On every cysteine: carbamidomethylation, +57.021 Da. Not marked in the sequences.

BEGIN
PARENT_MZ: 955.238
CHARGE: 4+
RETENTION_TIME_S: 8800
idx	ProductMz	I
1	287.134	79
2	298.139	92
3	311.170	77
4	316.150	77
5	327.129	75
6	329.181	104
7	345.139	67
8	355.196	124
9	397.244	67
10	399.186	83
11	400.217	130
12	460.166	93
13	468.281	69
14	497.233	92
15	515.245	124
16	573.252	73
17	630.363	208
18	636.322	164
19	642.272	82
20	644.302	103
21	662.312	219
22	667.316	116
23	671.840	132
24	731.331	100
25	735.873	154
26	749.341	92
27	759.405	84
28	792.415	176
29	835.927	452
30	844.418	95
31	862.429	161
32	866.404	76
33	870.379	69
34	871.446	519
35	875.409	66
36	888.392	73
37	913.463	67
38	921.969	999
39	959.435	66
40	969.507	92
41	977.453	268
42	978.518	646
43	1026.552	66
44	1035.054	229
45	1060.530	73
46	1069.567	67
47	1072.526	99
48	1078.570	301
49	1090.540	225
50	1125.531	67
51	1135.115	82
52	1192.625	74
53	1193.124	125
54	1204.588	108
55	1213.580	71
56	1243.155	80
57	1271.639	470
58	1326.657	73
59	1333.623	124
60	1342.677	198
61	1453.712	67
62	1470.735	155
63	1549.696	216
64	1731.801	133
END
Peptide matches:
1. LGSAADFSLDINETDLSLLTASIQAPSGRDEPCLLK (99%)
Matched intensity: 86%; Protein's organism: Sparus aurata; Measured neutral mass: 3816.923 Da
Interpreted peaks:
| m/z | ion |
|---|---|
| 287.134 | internal-GSAA |
| 298.139 | internal-SLD-H2O |
| 311.170 | b4-H2O |
| 316.150 | internal-SLD |
| 327.129 | internal-NET-H2O |
| 329.181 | b4 |
| 345.139 | internal-NET |
| 400.217 | b5 |
| 460.166 | internal-NETD |
| 497.233 | b6-H2O |
| 515.245 | b6 |
| 630.363 | y5 |
| 636.322 | y11++ |
| 644.302 | b7-H2O |
| 662.312 | b7 |
| 671.840 | y12++ |
| 731.331 | b8-H2O |
| 735.873 | y13++ |
| 749.341 | b8 |
| 759.405 | y6 |
| 792.415 | y14++ |
| 835.927 | y15++ |
| 844.418 | b9-H2O |
| 862.429 | b9 |
| 871.446 | y16++ |
| 913.463 | y17-NH3++ |
| 921.969 | y17++ |
| 969.507 | y18-H2O++ |
| 977.453 | b10 |
| 978.518 | y18++ |
| 1035.054 | y19++ |
| 1072.526 | b11-H2O |
| 1078.570 | y20++ |
| 1090.540 | b11 |
| 1135.115 | y21++ |
| 1192.625 | y22++ |
| 1193.124 | y22++ 13C |
| 1204.588 | b12 |
| 1243.155 | y23++ |
| 1271.639 | y11 |
| 1333.623 | b13 |
| 1342.677 | y12 |
| 1453.712 | y13-NH3 |
| 1470.735 | y13 |
| 1549.696 | b15 |
| 1731.801 | b17-H2O |

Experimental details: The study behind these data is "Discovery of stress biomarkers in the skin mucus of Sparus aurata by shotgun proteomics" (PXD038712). The material is from Sparus aurata. Sample conditions: material: skin mucus; treatment: hypoxia. The digestion used trypsin. The data come from Q Exactive.